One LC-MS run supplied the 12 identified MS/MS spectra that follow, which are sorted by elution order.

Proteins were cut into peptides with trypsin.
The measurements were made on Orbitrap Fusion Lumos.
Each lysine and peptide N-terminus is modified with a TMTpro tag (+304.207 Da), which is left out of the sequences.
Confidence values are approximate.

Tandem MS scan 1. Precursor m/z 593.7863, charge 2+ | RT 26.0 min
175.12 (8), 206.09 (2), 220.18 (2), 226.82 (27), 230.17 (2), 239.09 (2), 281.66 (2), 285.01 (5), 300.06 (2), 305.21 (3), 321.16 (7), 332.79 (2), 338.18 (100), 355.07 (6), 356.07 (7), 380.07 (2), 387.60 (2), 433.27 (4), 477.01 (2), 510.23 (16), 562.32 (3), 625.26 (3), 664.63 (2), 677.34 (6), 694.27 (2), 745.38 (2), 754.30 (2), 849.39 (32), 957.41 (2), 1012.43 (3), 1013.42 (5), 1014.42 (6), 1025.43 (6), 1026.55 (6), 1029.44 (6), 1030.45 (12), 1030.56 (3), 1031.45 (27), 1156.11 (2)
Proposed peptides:
1. QEDGDYR [0.99]
Formula: C43[13C]7H76N12[15N]2O19
Residues whose order the peaks leave open: G4-D5
Explained peaks:
175.12 8 y1
206.09 2 none
220.18 2 none
226.82 27 none
230.17 2 none
239.09 2 none
281.66 2 none
285.01 5 none
300.06 2 none
305.21 3 tag ion
321.16 7 y2-17
332.79 2 none
338.18 100 y2
355.07 6 none
356.07 7 none
380.07 2 none
387.60 2 none
433.27 4 b1
477.01 2 none
510.23 16 y4
562.32 3 b2
625.26 3 y5
664.63 2 none
677.34 6 b3
694.27 2 none
745.38 2 none
754.30 2 y6
849.39 32 b5
957.41 2 none
1012.43 3 none
1013.42 5 none
1014.42 6 none
1025.43 6 none
1026.55 6 none
1029.44 6 none
1030.45 12 none
1030.56 3 none
1031.45 27 none
1156.11 2 none

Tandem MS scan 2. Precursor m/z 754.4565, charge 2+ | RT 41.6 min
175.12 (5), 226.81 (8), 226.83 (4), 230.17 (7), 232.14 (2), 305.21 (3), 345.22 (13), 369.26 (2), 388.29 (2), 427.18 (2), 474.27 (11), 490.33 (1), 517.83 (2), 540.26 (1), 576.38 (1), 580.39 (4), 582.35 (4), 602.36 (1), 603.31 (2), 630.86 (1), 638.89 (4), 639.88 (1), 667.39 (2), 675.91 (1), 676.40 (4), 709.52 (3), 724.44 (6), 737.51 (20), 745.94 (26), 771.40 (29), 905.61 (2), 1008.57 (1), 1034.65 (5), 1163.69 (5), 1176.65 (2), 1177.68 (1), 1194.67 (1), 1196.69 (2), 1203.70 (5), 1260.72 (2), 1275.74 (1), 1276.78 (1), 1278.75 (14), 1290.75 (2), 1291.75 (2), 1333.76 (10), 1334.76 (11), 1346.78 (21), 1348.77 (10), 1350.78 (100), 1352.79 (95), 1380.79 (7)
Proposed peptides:
1. KPAEELGR [0.99]
Formula: C54[13C]14H116N14[15N]4O19
Residues whose order the peaks leave open: P2-A3
Explained peaks:
175.12 5 y1
226.81 8 none
226.83 4 none
230.17 7 none
232.14 2 y2
305.21 3 tag ion
345.22 13 y3
369.26 2 none
388.29 2 none
427.18 2 internal PAEE
474.27 11 y4
490.33 1 none
517.83 2 b4^2+
540.26 1 internal PAEEL
576.38 1 none
580.39 4 none
582.35 4 b5^2+
602.36 1 none
603.31 2 y5
630.86 1 none
638.89 4 b6^2+
639.88 1 none
667.39 2 none
675.91 1 none
676.40 4 none
709.52 3 a1
724.44 6 none
737.51 20 b1
745.94 26 parent-17^2+
771.40 29 y7
905.61 2 b3
1008.57 1 none
1034.65 5 b4
1163.69 5 b5
1176.65 2 none
1177.68 1 none
1194.67 1 none
1196.69 2 none
1203.70 5 none
1260.72 2 none
1275.74 1 none
1276.78 1 b6
1278.75 14 none
1290.75 2 none
1291.75 2 none
1333.76 10 none
1334.76 11 none
1346.78 21 none
1348.77 10 none
1350.78 100 none
1352.79 95 none
1380.79 7 none

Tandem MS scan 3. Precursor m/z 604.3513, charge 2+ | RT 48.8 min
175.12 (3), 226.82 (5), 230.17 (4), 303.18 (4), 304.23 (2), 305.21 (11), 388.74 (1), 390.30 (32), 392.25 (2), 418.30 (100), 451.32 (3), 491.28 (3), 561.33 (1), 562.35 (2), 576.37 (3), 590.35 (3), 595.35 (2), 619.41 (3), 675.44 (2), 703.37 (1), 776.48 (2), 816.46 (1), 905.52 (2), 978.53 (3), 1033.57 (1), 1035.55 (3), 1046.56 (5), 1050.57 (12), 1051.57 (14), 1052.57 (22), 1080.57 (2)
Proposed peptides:
1. SIGLTEAGR [0.90]
Formula: C45[13C]7H91N13[15N]2O17
Residues whose order the peaks leave open: A7-G8
Explained peaks:
175.12 3 y1
226.82 5 none
230.17 4 none
303.18 4 y3
304.23 2 none
305.21 11 tag ion
388.74 1 none
390.30 32 none
392.25 2 b1
418.30 100 none
451.32 3 none
491.28 3 none
561.33 1 none
562.35 2 b3
576.37 3 none
590.35 3 none
595.35 2 parent-18^2+
619.41 3 none
675.44 2 b4
703.37 1 y7
776.48 2 b5
816.46 1 y8
905.52 2 b6
978.53 3 none
1033.57 1 none
1035.55 3 none
1046.56 5 none
1050.57 12 none
1051.57 14 none
1052.57 22 none
1080.57 2 none

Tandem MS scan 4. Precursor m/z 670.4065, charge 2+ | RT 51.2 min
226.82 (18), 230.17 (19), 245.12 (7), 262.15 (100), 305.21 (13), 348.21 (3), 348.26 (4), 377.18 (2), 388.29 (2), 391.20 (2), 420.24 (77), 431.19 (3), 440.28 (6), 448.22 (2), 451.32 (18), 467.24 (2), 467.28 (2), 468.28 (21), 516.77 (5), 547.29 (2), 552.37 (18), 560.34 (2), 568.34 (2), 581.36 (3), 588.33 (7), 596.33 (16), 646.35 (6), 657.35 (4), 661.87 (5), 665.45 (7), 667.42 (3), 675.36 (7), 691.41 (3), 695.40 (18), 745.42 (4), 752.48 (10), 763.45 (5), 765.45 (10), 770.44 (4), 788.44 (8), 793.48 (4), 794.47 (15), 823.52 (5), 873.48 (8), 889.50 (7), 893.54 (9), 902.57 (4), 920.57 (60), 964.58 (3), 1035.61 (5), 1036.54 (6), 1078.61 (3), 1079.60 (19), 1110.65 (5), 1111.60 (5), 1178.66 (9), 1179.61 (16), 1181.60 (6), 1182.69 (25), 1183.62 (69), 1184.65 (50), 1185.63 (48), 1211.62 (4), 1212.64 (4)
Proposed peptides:
1. DPASLTK [0.99]
Formula: C47[13C]14H104N10[15N]4O18
Residues whose order the peaks leave open: none
Explained peaks:
226.82 18 none
230.17 19 none
245.12 7 none
262.15 100 none
305.21 13 tag ion
348.21 3 none
348.26 4 none
377.18 2 none
388.29 2 none
391.20 2 none
420.24 77 b1
431.19 3 none
440.28 6 none
448.22 2 none
451.32 18 y1
467.24 2 none
467.28 2 none
468.28 21 none
516.77 5 none
547.29 2 none
552.37 18 y2
560.34 2 a3
568.34 2 none
581.36 3 none
588.33 7 b3
596.33 16 none
646.35 6 none
657.35 4 b4-18
661.87 5 none
665.45 7 y3
667.42 3 none
675.36 7 b4
691.41 3 none
695.40 18 none
745.42 4 none
752.48 10 y4
763.45 5 none
765.45 10 none
770.44 4 b5-18
788.44 8 b5
793.48 4 none
794.47 15 none
823.52 5 y5
873.48 8 none
889.50 7 b6
893.54 9 none
902.57 4 y6-18
920.57 60 y6
964.58 3 none
1035.61 5 none
1036.54 6 none
1078.61 3 none
1079.60 19 none
1110.65 5 none
1111.60 5 none
1178.66 9 none
1179.61 16 none
1181.60 6 none
1182.69 25 none
1183.62 69 none
1184.65 50 none
1185.63 48 none
1211.62 4 none
1212.64 4 none

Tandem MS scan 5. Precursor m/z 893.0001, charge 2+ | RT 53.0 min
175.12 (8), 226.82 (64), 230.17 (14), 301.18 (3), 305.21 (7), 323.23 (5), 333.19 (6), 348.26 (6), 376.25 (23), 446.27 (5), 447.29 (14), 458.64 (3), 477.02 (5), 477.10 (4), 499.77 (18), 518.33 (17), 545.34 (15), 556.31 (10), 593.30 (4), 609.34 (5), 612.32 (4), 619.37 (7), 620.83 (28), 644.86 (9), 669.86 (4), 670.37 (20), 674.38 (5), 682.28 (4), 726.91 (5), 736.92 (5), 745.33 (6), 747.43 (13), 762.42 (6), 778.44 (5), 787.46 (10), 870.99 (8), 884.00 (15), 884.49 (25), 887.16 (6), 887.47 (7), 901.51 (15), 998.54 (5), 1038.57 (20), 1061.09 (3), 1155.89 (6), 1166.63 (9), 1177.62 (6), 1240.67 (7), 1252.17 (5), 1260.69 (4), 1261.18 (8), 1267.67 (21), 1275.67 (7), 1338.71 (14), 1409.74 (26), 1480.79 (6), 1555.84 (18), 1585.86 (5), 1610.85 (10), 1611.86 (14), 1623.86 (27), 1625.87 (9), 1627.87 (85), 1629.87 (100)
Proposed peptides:
1. AAATQHNLEVLASR [0.99]
Formula: C70[13C]7H130N22[15N]2O24
Residues whose order the peaks leave open: none
Explained peaks:
175.12 8 y1
226.82 64 none
230.17 14 none
301.18 3 none
305.21 7 tag ion
323.23 5 none
333.19 6 y3
348.26 6 a1
376.25 23 b1
446.27 5 y4
447.29 14 b2
458.64 3 none
477.02 5 none
477.10 4 none
499.77 18 b7^2+
518.33 17 b3
545.34 15 y5
556.31 10 b8^2+
593.30 4 none
609.34 5 none
612.32 4 b9-17^2+
619.37 7 b4
620.83 28 b9^2+
644.86 9 none
669.86 4 y12^2+
670.37 20 b10^2+
674.38 5 y6
682.28 4 none
726.91 5 b11^2+
736.92 5 none
745.33 6 none
747.43 13 b5
762.42 6 b12^2+
778.44 5 none
787.46 10 y7
870.99 8 none
884.00 15 parent-18^2+
884.49 25 b6
887.16 6 none
887.47 7 none
901.51 15 y8
998.54 5 none
1038.57 20 y9
1061.09 3 none
1155.89 6 none
1166.63 9 y10
1177.62 6 none
1240.67 7 b9
1252.17 5 none
1260.69 4 none
1261.18 8 none
1267.67 21 y11
1275.67 7 none
1338.71 14 y12
1409.74 26 y13
1480.79 6 none
1555.84 18 none
1585.86 5 none
1610.85 10 none
1611.86 14 none
1623.86 27 none
1625.87 9 none
1627.87 85 none
1629.87 100 none

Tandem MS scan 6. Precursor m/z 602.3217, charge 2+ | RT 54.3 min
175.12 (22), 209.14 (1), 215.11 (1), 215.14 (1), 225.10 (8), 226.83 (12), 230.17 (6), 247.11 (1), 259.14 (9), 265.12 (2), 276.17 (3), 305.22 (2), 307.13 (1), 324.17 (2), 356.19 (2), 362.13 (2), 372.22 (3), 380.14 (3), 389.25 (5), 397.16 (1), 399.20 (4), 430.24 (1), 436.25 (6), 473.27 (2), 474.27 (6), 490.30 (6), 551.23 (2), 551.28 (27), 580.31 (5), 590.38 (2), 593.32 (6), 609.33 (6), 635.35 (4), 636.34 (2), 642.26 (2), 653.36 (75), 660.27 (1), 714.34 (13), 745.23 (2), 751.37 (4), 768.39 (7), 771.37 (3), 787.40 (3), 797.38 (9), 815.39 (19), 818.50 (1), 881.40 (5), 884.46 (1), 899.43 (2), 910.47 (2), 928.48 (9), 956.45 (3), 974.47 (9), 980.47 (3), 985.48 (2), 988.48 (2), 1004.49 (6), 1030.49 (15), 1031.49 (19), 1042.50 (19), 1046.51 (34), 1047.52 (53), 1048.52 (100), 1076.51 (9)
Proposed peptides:
1. MDYTLTR [0.99]
Formula: C46[13C]7H87N11[15N]2O16S
Residues whose order the peaks leave open: none
Explained peaks:
175.12 22 y1
209.14 1 none
215.11 1 none
215.14 1 none
225.10 8 none
226.83 12 none
230.17 6 none
247.11 1 none
259.14 9 y2-17
265.12 2 none
276.17 3 y2
305.22 2 tag ion
307.13 1 none
324.17 2 none
356.19 2 none
362.13 2 internal DYT-18
372.22 3 y3-17
380.14 3 internal DYT
389.25 5 y3
397.16 1 none
399.20 4 none
430.24 1 none
436.25 6 b1
473.27 2 y4-17
474.27 6 none
490.30 6 y4
551.23 2 none
551.28 27 b2
580.31 5 none
590.38 2 none
593.32 6 parent-18^2+
609.33 6 none
635.35 4 y5-18
636.34 2 y5-17
642.26 2 none
653.36 75 y5
660.27 1 none
714.34 13 b3
745.23 2 none
751.37 4 y6-17
768.39 7 y6
771.37 3 none
787.40 3 a4
797.38 9 b4-18
815.39 19 b4
818.50 1 none
881.40 5 none
884.46 1 none
899.43 2 none
910.47 2 b5-18
928.48 9 b5
956.45 3 none
974.47 9 none
980.47 3 none
985.48 2 none
988.48 2 none
1004.49 6 none
1030.49 15 none
1031.49 19 none
1042.50 19 none
1046.51 34 none
1047.52 53 none
1048.52 100 none
1076.51 9 none

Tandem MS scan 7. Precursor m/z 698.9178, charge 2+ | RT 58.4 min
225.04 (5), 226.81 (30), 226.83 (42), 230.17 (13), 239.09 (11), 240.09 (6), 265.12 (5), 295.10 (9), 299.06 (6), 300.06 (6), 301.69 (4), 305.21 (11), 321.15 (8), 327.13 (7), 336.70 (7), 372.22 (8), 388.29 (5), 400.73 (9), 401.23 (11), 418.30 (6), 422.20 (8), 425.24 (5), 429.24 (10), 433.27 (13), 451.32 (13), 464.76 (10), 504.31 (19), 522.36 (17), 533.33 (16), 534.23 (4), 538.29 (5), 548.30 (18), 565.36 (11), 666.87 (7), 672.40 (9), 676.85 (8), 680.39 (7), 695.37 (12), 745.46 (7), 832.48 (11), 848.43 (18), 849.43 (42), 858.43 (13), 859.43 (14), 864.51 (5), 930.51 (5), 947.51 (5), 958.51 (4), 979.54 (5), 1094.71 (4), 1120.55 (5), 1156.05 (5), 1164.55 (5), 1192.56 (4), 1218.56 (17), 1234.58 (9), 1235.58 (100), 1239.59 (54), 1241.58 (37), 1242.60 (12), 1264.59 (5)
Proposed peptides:
1. IDIADNK [0.90]
Formula: C49[13C]14H107N11[15N]4O19
Residues whose order the peaks leave open: I3-A4
Explained peaks:
225.04 5 none
226.81 30 none
226.83 42 none
230.17 13 none
239.09 11 none
240.09 6 none
265.12 5 none
295.10 9 none
299.06 6 none
300.06 6 none
301.69 4 none
305.21 11 tag ion
321.15 8 none
327.13 7 none
336.70 7 none
372.22 8 none
388.29 5 none
400.73 9 none
401.23 11 none
418.30 6 b1
422.20 8 none
425.24 5 none
429.24 10 none
433.27 13 none
451.32 13 y1
464.76 10 none
504.31 19 none
522.36 17 none
533.33 16 b2
534.23 4 none
538.29 5 none
548.30 18 none
565.36 11 y2
666.87 7 none
672.40 9 none
676.85 8 none
680.39 7 y3
695.37 12 none
745.46 7 none
832.48 11 b5
848.43 18 none
849.43 42 none
858.43 13 none
859.43 14 none
864.51 5 y5
930.51 5 none
947.51 5 none
958.51 4 none
979.54 5 y6
1094.71 4 none
1120.55 5 none
1156.05 5 none
1164.55 5 none
1192.56 4 none
1218.56 17 none
1234.58 9 none
1235.58 100 none
1239.59 54 none
1241.58 37 none
1242.60 12 none
1264.59 5 none
Likely interfering peptide: QDFYVTYR/2 at m/z 698.36, with 538.29 (y4) | 548.30 (b2) | 695.37 (b3) | 848.43 (y6) | 858.43 (b4)

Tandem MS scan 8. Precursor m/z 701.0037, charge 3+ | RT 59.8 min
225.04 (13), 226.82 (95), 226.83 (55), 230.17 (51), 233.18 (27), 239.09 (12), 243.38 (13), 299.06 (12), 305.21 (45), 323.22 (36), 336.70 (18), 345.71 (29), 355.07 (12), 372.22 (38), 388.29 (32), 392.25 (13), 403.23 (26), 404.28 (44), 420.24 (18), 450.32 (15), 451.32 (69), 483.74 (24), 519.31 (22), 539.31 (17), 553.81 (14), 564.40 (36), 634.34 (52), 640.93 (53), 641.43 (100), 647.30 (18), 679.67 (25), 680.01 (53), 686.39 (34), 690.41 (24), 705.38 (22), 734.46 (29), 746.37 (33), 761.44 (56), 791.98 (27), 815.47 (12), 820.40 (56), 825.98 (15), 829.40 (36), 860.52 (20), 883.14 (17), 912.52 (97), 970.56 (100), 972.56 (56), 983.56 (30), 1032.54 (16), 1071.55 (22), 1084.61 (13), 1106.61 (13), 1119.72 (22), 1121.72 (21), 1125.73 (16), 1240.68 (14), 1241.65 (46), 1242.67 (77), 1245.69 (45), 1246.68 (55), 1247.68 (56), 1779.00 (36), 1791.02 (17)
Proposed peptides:
1. SFFVGNDHM[+15.9949]VEDVER [0.90]
Formula: C85[13C]7H138N22[15N]2O30S
Residues whose order the peaks leave open: V4-D7, H8-M9, E11-D12, V13-R15
Explained peaks:
225.04 13 none
226.82 95 none
226.83 55 none
230.17 51 none
233.18 27 none
239.09 12 none
243.38 13 none
299.06 12 none
305.21 45 tag ion
323.22 36 none
336.70 18 none
345.71 29 none
355.07 12 none
372.22 38 none
388.29 32 none
392.25 13 b1
403.23 26 y3
404.28 44 none
420.24 18 none
450.32 15 none
451.32 69 none
483.74 24 none
519.31 22 none
539.31 17 b2
553.81 14 none
564.40 36 none
634.34 52 none
640.93 53 none
641.43 100 none
647.30 18 y5
679.67 25 parent-64^3+
680.01 53 parent-64^3+ isotope
686.39 34 b3
690.41 24 none
705.38 22 none
734.46 29 none
746.37 33 y6
761.44 56 none
791.98 27 none
815.47 12 none
820.40 56 none
825.98 15 none
829.40 36 none
860.52 20 none
883.14 17 none
912.52 97 none
970.56 100 none
972.56 56 none
983.56 30 none
1032.54 16 none
1071.55 22 b7
1084.61 13 none
1106.61 13 none
1119.72 22 none
1121.72 21 none
1125.73 16 none
1240.68 14 none
1241.65 46 none
1242.67 77 none
1245.69 45 none
1246.68 55 none
1247.68 56 none
1779.00 36 none
1791.02 17 none
Likely interfering peptide: VQGTAVSATAPTAAGQVLR/3 at m/z 701.40, with 690.41 (b4) | 815.47 (y8) | 860.52 (b6) | 912.52 (y9) | 983.56 (y10) | 1084.61 (y11)

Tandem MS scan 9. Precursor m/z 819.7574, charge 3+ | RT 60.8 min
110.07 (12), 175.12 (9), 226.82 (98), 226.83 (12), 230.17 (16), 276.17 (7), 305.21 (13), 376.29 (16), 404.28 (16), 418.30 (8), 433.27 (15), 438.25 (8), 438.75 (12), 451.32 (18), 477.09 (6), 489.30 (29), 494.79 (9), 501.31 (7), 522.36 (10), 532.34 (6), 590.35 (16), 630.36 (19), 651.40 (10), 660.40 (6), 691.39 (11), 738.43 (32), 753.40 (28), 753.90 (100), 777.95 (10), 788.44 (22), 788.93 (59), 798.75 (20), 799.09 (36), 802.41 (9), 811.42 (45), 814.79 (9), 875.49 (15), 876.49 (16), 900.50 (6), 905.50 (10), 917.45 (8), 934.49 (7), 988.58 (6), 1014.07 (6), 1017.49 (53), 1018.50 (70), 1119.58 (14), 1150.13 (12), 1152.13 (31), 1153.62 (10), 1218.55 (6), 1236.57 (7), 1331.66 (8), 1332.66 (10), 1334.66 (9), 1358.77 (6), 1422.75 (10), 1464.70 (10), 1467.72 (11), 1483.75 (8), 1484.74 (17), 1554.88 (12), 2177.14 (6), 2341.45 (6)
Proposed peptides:
1. EGVTGWADTTM[+15.9949]LHSEAK [0.99]
Formula: C94[13C]14H171N23[15N]4O35S
Residues whose order the peaks leave open: E1-V3, G5-W6, A7-M11
Explained peaks:
110.07 12 immonium H
175.12 9 none
226.82 98 none
226.83 12 none
230.17 16 none
276.17 7 none
305.21 13 tag ion
376.29 16 none
404.28 16 none
418.30 8 none
433.27 15 none
438.25 8 y5^2+
438.75 12 none
451.32 18 y1
477.09 6 none
489.30 29 none
494.79 9 y6^2+
501.31 7 none
522.36 10 y2
532.34 6 none
590.35 16 b3
630.36 19 none
651.40 10 y3
660.40 6 none
691.39 11 b4
738.43 32 y4
753.40 28 none
753.90 100 none
777.95 10 none
788.44 22 none
788.93 59 none
798.75 20 none
799.09 36 none
802.41 9 none
811.42 45 none
814.79 9 none
875.49 15 y5
876.49 16 y5 isotope
900.50 6 none
905.50 10 none
917.45 8 none
934.49 7 b6
988.58 6 y6
1014.07 6 none
1017.49 53 none
1018.50 70 none
1119.58 14 none
1150.13 12 none
1152.13 31 none
1153.62 10 none
1218.55 6 none
1236.57 7 none
1331.66 8 none
1332.66 10 none
1334.66 9 none
1358.77 6 none
1422.75 10 none
1464.70 10 none
1467.72 11 none
1483.75 8 none
1484.74 17 none
1554.88 12 none
2177.14 6 none
2341.45 6 none

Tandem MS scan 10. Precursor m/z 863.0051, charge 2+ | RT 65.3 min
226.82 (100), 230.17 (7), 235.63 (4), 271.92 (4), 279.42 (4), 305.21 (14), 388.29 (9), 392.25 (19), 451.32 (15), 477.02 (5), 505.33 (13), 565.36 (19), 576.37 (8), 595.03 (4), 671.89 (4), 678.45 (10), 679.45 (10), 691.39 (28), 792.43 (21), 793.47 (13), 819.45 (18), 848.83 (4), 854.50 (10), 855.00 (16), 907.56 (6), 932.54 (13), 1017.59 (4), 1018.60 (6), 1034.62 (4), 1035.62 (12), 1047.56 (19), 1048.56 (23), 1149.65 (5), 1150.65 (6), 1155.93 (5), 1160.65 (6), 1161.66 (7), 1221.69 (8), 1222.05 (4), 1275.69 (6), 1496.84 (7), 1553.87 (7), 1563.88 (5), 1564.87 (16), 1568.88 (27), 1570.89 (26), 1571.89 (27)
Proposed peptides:
1. SIADQIDINK [0.99]
Formula: C63[13C]14H131N15[15N]4O24
Residues whose order the peaks leave open: none
Explained peaks:
226.82 100 none
230.17 7 none
235.63 4 none
271.92 4 none
279.42 4 none
305.21 14 tag ion
388.29 9 none
392.25 19 b1
451.32 15 y1
477.02 5 none
505.33 13 b2
565.36 19 y2
576.37 8 b3
595.03 4 none
671.89 4 none
678.45 10 y3
679.45 10 none
691.39 28 b4
792.43 21 none
793.47 13 y4
819.45 18 b5
848.83 4 none
854.50 10 parent-17^2+
855.00 16 parent-17^2+ isotope
907.56 6 none
932.54 13 b6
1017.59 4 y6-17
1018.60 6 none
1034.62 4 y6
1035.62 12 none
1047.56 19 b7
1048.56 23 b7 isotope
1149.65 5 y7
1150.65 6 y7 isotope
1155.93 5 none
1160.65 6 b8
1161.66 7 b8 isotope
1221.69 8 none
1222.05 4 none
1275.69 6 none
1496.84 7 none
1553.87 7 none
1563.88 5 none
1564.87 16 none
1568.88 27 none
1570.89 26 none
1571.89 27 none

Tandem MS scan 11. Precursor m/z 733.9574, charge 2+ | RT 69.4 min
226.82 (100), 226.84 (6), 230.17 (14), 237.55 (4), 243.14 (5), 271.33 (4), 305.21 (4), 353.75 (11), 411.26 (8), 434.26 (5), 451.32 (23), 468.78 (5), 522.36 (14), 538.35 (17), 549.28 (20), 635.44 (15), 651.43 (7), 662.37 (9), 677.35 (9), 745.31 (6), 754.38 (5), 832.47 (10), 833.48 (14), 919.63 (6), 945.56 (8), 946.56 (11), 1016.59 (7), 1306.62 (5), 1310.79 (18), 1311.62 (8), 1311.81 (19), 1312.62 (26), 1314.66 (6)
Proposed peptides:
1. EDLAVLAK [0.99]
Formula: C54[13C]14H117N11[15N]4O19
Residues whose order the peaks leave open: A4-V5
Explained peaks:
226.82 100 none
226.84 6 none
230.17 14 none
237.55 4 none
243.14 5 none
271.33 4 none
305.21 4 tag ion
353.75 11 none
411.26 8 none
434.26 5 b1
451.32 23 y1
468.78 5 none
522.36 14 y2
538.35 17 none
549.28 20 b2
635.44 15 y3
651.43 7 none
662.37 9 b3
677.35 9 none
745.31 6 none
754.38 5 none
832.47 10 b5
833.48 14 none
919.63 6 none
945.56 8 b6
946.56 11 none
1016.59 7 b7
1306.62 5 none
1310.79 18 none
1311.62 8 none
1311.81 19 none
1312.62 26 none
1314.66 6 none

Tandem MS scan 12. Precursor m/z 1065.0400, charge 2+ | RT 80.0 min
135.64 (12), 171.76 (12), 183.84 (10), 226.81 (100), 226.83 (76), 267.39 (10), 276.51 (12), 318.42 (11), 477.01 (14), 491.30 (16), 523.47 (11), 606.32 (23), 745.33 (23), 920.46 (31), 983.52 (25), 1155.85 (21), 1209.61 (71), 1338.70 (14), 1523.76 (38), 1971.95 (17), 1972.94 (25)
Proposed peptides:
1. WDWQPEPVNEALNAR [0.90]
Formula: C90[13C]7H142N24[15N]2O28
Residues whose order the peaks leave open: W3-Q4, P5-E6, P7-R15
Explained peaks:
135.64 12 none
171.76 12 none
183.84 10 none
226.81 100 none
226.83 76 none
267.39 10 none
276.51 12 none
318.42 11 none
477.01 14 none
491.30 16 b1
523.47 11 none
606.32 23 b2
745.33 23 none
920.46 31 b4
983.52 25 y9
1155.85 21 none
1209.61 71 y11
1338.70 14 none
1523.76 38 y13
1971.95 17 none
1972.94 25 none